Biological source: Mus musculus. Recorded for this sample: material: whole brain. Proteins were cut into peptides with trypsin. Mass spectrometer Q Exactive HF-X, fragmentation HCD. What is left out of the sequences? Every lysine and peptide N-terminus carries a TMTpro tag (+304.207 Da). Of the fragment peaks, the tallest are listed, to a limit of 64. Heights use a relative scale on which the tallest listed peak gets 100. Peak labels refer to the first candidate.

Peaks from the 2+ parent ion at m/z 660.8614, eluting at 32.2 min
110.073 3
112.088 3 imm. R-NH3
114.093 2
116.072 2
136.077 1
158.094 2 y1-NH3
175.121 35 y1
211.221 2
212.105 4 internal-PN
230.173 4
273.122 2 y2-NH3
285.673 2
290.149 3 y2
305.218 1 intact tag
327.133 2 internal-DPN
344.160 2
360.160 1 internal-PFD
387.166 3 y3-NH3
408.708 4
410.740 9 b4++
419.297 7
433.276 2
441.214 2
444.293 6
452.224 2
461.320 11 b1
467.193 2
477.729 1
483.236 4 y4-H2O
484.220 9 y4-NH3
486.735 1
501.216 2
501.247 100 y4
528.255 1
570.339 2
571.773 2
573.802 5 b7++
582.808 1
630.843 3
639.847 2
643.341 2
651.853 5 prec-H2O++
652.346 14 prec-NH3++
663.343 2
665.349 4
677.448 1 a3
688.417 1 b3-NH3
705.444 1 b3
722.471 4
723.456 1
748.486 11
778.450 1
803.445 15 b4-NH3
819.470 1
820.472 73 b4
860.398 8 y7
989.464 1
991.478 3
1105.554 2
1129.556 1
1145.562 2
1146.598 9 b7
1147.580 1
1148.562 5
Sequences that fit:
1. RPFDPNDR	good
PTMs: only the fixed ones; Molecular formula: C51[13C]7H90N16[15N]2O17; Theoretical neutral mass: 1319.6907 Da; Precursor mass error: +13.3 ppm; Explained intensity: 76%; Cleavages seen: 5 of 7; Protein match: Serine/arginine-rich splicing factor 7 (Srsf7, Q8BL97); Position in protein: 127-134; Measured neutral mass: 1319.708 Da; Order not shown by the fragments: P2-F3, P5-N6